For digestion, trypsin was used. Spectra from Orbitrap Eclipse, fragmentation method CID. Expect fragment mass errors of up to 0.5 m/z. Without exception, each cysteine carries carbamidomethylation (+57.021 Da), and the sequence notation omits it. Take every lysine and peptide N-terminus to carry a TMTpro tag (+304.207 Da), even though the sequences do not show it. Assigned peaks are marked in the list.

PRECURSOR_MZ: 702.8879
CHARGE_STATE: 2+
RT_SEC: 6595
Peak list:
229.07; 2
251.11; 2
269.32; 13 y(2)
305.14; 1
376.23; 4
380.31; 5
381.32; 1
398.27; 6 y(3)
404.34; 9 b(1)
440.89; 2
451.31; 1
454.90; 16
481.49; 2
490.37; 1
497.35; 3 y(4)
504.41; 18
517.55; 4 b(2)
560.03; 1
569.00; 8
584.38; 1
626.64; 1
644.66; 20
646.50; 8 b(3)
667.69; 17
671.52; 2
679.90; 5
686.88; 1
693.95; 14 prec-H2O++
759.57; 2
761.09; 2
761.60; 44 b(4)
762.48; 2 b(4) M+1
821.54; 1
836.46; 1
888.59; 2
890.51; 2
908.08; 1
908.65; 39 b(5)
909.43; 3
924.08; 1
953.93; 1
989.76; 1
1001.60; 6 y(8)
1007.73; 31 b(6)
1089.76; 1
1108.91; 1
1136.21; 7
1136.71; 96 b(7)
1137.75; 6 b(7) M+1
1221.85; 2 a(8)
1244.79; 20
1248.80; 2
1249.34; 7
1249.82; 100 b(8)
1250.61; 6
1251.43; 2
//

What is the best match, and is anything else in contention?
* VLEDFVEIH: 0.99